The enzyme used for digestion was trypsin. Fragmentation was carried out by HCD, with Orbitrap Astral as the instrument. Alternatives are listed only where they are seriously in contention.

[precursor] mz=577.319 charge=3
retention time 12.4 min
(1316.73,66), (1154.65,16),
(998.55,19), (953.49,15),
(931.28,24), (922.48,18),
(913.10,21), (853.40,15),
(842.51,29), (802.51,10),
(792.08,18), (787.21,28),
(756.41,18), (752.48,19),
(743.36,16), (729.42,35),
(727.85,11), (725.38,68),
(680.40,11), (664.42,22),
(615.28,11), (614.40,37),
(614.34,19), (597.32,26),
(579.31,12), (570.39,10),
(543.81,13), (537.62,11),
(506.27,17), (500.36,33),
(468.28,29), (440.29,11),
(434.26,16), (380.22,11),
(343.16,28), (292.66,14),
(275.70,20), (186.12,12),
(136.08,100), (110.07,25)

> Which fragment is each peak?
y4 = 500.36 | y5 +N = 614.40 | y6 +D = 729.42 | y7 +L = 842.51 | b1 +(tmtpro)-Y = 468.28 | b2 +E = 597.32 | b3 +Q = 725.38 | b2-H2O = 579.31 | a1 = 440.29 | imm(Y) = 136.08

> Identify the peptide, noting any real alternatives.
(tmtpro)-YEQYLDNLLVR, probability 99%